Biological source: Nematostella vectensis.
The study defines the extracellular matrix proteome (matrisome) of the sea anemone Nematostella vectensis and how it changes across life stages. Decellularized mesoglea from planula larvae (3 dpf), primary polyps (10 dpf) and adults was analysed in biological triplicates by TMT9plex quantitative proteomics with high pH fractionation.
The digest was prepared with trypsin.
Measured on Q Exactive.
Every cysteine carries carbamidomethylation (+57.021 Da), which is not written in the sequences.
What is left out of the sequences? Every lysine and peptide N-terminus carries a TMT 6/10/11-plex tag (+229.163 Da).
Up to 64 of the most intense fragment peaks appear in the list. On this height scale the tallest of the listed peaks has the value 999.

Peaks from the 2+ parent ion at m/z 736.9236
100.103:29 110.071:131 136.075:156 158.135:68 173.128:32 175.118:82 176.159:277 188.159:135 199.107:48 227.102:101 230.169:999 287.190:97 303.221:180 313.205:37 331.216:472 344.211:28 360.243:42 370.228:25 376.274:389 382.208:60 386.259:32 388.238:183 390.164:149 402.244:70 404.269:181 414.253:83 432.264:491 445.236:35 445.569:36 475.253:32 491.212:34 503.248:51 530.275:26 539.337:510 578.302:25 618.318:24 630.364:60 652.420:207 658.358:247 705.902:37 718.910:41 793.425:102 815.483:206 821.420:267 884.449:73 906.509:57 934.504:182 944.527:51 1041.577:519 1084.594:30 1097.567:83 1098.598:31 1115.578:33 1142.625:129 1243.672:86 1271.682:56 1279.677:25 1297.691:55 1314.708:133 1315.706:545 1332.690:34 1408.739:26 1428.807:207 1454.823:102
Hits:
#1 TTPEYIYK (99%)
Mods: only the fixed ones; Mass error: -0.1 ppm; Explained intensity: 66%; Backbone bonds with an ion: 7 of 7; Source protein: Succinate--CoA ligase [GDP-forming] subunit beta, mitochondrial (NEMVEDRAFT_v1g163681, A7RX31); Location: 187-194; Organism: Nematostella vectensis; Order not fixed by the main ion series: none
Peak labels: {"imm. Y": 136.075, "TP internal": 199.107, "PE internal": 227.102, "cleaved tag": 230.169, "a1": 303.221, "b1": 331.216, "y1": 376.274, "PEY internal": 390.164, "a2": 404.269, "b2-H2O": 414.253, "b2": 432.264, "TPEY internal": 491.212, "PEYI internal": 503.248, "y2": 539.337, "a4": 630.364, "y3": 652.420, "b4": 658.358, "a5": 793.425, "y4": 815.483, "b5": 821.420, "a6": 906.509, "b6": 934.504, "y5": 944.527, "y6": 1041.577, "b7": 1097.567, "y7": 1142.625}